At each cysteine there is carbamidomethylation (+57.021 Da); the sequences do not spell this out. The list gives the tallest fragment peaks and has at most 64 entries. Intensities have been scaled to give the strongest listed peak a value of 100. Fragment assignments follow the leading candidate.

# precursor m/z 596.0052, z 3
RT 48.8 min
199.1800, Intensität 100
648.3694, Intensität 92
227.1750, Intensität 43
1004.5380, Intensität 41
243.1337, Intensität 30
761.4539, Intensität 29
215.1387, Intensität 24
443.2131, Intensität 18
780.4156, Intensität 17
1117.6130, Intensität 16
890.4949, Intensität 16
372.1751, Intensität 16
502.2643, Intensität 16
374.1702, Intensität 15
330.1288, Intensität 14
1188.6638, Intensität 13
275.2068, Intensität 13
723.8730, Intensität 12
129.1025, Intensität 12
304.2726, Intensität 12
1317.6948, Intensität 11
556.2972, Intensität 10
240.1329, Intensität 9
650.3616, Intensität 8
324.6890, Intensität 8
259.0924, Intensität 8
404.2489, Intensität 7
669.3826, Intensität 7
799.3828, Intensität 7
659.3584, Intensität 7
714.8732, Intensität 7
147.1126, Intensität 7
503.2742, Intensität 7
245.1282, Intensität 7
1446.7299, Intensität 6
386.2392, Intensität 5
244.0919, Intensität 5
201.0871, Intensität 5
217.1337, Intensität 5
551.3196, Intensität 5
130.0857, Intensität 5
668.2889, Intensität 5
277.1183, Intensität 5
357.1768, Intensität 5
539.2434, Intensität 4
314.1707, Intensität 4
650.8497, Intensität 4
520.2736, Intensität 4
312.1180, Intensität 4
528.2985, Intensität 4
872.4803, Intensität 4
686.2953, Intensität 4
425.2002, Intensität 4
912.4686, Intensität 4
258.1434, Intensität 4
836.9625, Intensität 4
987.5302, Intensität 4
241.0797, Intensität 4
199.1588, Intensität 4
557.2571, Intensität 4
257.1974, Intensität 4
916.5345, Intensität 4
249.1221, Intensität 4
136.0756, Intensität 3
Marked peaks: 147.1126 y1; 275.2068 y2; 404.2489 y3; 551.3196 y4; 648.3694 y5; 324.6890 y5(2+); 761.4539 y6; 890.4949 y7; 1004.5380 y8; 1117.6130 y9; 1188.6638 y10; 1317.6948 y11; 659.3584 y11(2+); 1446.7299 y12; 723.8730 y12(2+); 780.4156 y13(2+); 836.9625 y14(2+); 227.1750 b2; 669.3826 b6; 129.1025 y1-H2O; 130.0857 y1-NH3; 257.1974 y2-H2O; 386.2392 y3-H2O; 872.4803 y7-H2O; 714.8732 y12-H2O(2+); 199.1800 a2; 201.0871 internal EA; 215.1387 internal IE-CO; 217.1337 internal PF-CO; 240.1329 internal EK-H2O; 241.0797 internal EE-H2O; 243.1337 internal IE; 244.0919 internal NE; 245.1282 internal PF; 249.1221 internal FE-CO; 258.1434 internal EK; 259.0924 internal EE; 277.1183 internal FE; 312.1180 internal EEA-H2O; 314.1707 internal EAL; 330.1288 internal EEA; 357.1768 internal LNE; 372.1751 internal IEE; 374.1702 internal PFE; 443.2131 internal IEEA; 502.2643 internal PFEK
Suggested sequence: LLIEEALNELPFEKK - 99%
Chemical formula: C83H136N18O25
Precursor mass error: +0.8 ppm
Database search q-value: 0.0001
Protein match: Uracil phosphoribosyltransferase (uprt, Q26998)
Organism: Toxoplasma gondii

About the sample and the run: Taxon: Toxoplasma gondii GT1. Conditions of this sample: material: tachyzoites. Protein digestion was performed with trypsin. What were the spectra measured on? Q Exactive.